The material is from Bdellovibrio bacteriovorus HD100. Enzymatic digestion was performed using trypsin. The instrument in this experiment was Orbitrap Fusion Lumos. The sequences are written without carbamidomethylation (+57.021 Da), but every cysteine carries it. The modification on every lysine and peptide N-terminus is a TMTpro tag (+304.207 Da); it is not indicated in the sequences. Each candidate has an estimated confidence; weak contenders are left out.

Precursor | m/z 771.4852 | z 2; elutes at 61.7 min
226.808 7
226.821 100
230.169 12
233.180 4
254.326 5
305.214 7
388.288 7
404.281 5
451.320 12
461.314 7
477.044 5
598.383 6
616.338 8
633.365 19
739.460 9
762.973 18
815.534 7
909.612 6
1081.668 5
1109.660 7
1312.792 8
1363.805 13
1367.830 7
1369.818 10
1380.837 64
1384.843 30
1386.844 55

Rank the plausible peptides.
RGDIVVFK [98%]

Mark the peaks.
633.37 -> b3, 762.97 -> prec-17^2, 451.32 -> y1, 616.34 -> b3-17, 461.31 -> b1, 305.21 -> cleaved tag, 909.61 -> y5, 598.38 -> y2, 1081.67 -> y7

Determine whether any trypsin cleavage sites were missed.
No cut occurred after R1, so the count is 1.

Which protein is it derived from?
Signal peptidase I (B9G79_14250, A0A1Z3NB22), residues 82 to 89 (shared; other genes: 2).